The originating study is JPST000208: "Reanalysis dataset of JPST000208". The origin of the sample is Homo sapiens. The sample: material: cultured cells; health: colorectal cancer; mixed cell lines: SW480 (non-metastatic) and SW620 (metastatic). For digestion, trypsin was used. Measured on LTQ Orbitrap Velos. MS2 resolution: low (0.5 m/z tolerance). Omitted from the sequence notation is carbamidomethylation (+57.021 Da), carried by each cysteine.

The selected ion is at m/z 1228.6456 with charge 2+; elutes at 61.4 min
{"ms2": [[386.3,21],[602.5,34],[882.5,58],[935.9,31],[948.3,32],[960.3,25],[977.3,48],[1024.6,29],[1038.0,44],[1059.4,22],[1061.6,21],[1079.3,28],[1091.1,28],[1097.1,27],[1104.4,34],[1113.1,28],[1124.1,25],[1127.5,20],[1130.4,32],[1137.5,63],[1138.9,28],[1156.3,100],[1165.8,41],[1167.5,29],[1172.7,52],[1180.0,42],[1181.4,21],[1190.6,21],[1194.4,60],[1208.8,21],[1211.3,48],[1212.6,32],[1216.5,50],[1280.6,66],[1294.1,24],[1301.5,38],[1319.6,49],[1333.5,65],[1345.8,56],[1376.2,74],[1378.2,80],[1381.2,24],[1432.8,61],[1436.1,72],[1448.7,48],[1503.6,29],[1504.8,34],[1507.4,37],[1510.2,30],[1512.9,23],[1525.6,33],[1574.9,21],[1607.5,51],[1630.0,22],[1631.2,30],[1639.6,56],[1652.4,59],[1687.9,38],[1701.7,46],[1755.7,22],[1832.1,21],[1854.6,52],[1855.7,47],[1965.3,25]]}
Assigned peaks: {"602.5": "y5", "977.3": "y8 +MED", "1319.6": "y11 +LQT", "1432.8": "y12 +L", "1503.6": "y13 +A", "1574.9": "y14 +A", "1687.9": "y15 +I", "1091.1": "y19++", "882.5": "b7", "1024.6": "b9 +AA", "1137.5": "b10 +L", "960.3": "y8-NH3", "1504.8": "y13 M+1"}
Putative peptide: KFHEKVIAALLQTMEDQGNQR, 90%
Modifications: none; Chemical formula: C106H174N32O33S; Precursor error: +5.1 ppm; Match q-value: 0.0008; Protein's organism: Homo sapiens; Measured neutral mass: 2455.277 Da